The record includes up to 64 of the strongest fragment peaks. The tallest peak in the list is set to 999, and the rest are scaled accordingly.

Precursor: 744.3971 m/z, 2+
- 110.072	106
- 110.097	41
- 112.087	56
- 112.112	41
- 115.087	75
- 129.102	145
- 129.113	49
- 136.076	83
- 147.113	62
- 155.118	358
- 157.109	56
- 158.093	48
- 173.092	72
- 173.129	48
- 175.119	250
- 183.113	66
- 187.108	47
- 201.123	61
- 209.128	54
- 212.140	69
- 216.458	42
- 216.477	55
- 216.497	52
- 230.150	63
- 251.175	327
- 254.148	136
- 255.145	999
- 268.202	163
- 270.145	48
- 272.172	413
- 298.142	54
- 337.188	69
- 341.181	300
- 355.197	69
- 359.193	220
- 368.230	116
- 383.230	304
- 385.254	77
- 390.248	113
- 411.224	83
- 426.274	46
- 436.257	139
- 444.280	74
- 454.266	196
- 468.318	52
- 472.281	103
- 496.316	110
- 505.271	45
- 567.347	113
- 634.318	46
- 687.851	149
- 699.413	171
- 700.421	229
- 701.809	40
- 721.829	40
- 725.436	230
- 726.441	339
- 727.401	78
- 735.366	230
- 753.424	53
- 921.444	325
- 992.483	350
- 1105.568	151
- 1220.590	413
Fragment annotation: {"y1": 175.12, "y3": 390.25, "y4": 505.27, "y5": 634.32, "y6": 735.37, "y7": 921.44, "y8": 992.48, "y9": 1105.57, "y10": 1220.59, "b2": 268.20, "b3": 383.23, "b4": 496.32, "b5": 567.35, "b6": 753.42, "y1-H2O": 157.11, "y1-NH3": 158.09, "b2-NH3": 251.18, "a1": 112.11, "a4": 468.32, "a6": 725.44, "Imm-R-NH3": 112.09, "Imm-R": 129.11}
Peptide: (+26)-IKDIAWTEDSKR [uncertain, 55%]
Observed mass: 1486.780 Da

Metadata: Source species: Mus musculus. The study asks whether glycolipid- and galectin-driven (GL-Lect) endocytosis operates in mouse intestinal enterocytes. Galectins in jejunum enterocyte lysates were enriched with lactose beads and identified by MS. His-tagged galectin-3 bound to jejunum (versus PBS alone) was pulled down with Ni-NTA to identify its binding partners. Recorded for this sample: strain: C57BL/6; material: jejunum enterocytes. Proteolysis: trypsin. Fragmentation was done with HCD.